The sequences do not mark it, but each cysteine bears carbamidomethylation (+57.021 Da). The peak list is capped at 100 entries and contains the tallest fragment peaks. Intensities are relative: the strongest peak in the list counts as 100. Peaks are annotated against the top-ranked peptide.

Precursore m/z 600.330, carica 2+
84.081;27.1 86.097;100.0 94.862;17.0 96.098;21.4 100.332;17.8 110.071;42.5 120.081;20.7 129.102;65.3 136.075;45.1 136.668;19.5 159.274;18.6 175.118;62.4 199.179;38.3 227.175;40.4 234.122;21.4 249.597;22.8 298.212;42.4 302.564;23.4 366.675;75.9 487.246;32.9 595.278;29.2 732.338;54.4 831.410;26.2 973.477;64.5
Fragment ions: imm L/I 86.097; imm H 110.071; imm Y 136.075; y1+ 175.118; a2+ 199.179; b2+ 227.175; b3+ 298.212; y6++ 366.675; y9++ 487.246; y5+ 595.278; y6+ 732.338; y7+ 831.410; y9+ 973.477
Top candidate: ILAAVHGEAYR - almost certain, 99%
Chemical formula: C54H86N16O15 | Theoretical neutral mass: 1198.6459 Da | Explained intensity: 70% | Bond coverage: 6 of 10 | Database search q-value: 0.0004 | Organism: Aspergillus brasiliensis | Measured neutral mass: 1198.645 Da | Stretches of unproven order: G7-Y10

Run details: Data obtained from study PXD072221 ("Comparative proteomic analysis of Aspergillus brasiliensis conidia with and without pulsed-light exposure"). Source species: Aspergillus brasiliensis CBS 101740. Conditions of this sample: strain: CBS 101740; material: conidia; treatment: pulsed light; dose: 1.24 J/cm2. Digest: trypsin. Spectra from Q Exactive HF.